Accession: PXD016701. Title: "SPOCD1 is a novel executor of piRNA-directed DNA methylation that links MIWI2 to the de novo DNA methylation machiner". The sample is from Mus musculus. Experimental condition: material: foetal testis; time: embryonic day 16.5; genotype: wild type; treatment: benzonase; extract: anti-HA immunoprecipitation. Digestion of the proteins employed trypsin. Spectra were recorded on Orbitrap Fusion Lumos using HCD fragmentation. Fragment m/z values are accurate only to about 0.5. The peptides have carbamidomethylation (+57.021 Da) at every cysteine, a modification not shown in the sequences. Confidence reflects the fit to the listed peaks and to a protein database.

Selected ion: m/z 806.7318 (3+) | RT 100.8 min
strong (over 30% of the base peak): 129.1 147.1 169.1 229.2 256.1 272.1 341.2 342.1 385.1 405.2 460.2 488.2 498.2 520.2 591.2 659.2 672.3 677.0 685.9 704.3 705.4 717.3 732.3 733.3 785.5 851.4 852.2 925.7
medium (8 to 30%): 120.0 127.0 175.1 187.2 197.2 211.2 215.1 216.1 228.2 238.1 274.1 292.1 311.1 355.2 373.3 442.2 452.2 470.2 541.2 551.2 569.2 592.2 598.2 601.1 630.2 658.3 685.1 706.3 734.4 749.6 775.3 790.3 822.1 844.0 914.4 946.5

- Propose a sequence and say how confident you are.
  GPTLTVYKESFESQFLADTER
Match confidence: 99%

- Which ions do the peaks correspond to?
  851.4 is y7; 591.2 is y5; 704.3 is y6; 852.2 is y7 iso1; 732.3 is b7; 925.7 is y15^2; 520.2 is y4; 256.1 is b3; 405.2 is y3; 677.0 is b12^2; 470.2 is b5; 592.2 is y5 iso1; 175.1 is y1; 551.2 is b6-18; 452.2 is b5-18; 120.0 is immonium F; 238.1 is b3-18; 569.2 is b6; 442.2 is a5; 775.3 is b14-18^2; 914.4 is b16^2; 844.0 is y14^2; 127.0 is a2; 598.2 is y10^2

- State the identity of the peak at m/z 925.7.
  m/z 925.7 corresponds to y15^2, i.e. the last 15 residues (YKESFESQFLADTER), charge 2+.

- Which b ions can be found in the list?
  b3, b5, b6, b7, b12 and b16.

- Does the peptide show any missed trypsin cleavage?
  1 skipped, after K8.